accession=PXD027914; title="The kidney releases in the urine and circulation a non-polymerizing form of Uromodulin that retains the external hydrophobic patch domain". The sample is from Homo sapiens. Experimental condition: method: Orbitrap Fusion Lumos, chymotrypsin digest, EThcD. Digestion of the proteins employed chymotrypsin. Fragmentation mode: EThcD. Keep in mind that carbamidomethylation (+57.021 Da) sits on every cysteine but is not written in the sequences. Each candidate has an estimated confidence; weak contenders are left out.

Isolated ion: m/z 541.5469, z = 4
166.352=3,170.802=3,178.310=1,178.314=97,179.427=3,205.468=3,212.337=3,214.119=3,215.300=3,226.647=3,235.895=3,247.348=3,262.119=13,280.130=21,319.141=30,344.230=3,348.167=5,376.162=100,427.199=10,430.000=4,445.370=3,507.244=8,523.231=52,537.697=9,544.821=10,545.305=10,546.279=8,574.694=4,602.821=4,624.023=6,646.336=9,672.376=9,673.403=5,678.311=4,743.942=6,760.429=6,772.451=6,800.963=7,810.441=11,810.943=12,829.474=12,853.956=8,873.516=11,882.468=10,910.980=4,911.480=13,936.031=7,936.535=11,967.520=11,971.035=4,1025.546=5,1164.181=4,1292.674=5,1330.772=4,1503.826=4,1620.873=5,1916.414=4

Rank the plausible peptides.
VNLGGSKSISISVARGGGRGSGF
Match probability: 99%

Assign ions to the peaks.
829.474  c18(2+)
810.943  z17(2+) isotope
873.516  c9
936.535  c20(2+) isotope
810.441  z17(2+)
967.520  z21(2+)
882.468  z19(2+)
545.305  c6
646.336  z14(2+)
672.376  c22(3+)
507.244  z5
853.956  z18(2+)
546.279  z12(2+)
936.031  c20(2+)
800.963  c17(2+)
760.429  c8
743.942  c15(2+)
772.451  c16(2+)
1292.674  z14+H
673.403  c7
910.980  z20(2+)
1330.772  c14
678.311  z8
602.821  z13(2+)
971.035  b21(2+)
214.119  b2
344.230  c3

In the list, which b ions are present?
b2 and b21.

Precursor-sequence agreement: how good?
The expected m/z is 541.5462, making the error +1.3 ppm.